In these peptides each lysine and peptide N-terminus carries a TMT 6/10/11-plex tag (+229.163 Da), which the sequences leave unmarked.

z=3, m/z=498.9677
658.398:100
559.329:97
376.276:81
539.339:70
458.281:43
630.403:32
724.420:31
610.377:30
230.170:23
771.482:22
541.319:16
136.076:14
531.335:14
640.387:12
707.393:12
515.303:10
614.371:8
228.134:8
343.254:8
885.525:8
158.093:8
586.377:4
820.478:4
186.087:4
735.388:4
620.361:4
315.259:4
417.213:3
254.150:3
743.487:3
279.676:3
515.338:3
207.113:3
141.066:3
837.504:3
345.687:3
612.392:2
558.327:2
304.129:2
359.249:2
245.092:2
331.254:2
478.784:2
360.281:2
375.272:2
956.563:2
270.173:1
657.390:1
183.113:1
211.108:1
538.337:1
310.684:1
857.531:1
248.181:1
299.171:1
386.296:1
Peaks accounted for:
376.28  y1 +K
539.34  y2 +Y
270.17  y2^2
610.38  y3 +A
724.42  y4 +N
837.50  y5 +I
343.25  b1 +L
458.28  b2 +D
559.33  b3 +T
658.40  b4 +V
771.48  b5 +I
885.53  b6 +N
956.56  b7 +A
359.25  y1-NH3
707.39  y4-NH3
820.48  y5-NH3
541.32  b3-H2O
640.39  b4-H2O
315.26  a1
531.34  a3
630.40  a4
743.49  a5
857.53  a6
158.09  int. NA-CO
186.09  int. NA
228.13  int. IN
299.17  int. INA
136.08  immonium Y
230.17  whole tag
Candidate: LDTVINAYK - very strong
Chemical formula: C63[13C]8H117N13[15N]2O19 | Matched intensity: 90% | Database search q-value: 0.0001 | Precursor neutral mass: 1493.881 Da | Stretches of unproven order: none

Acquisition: Organism of origin: Drosophila melanogaster. Sample conditions: run type: fraction series; strain: w1118; material: thorax (skeletal muscle), male; mixed conditions: age 1 week and 8 weeks; fraction: 6. Peptides were generated by digestion with trypsin. Spectra were acquired by HCD fragmentation; the instrument was Orbitrap Fusion.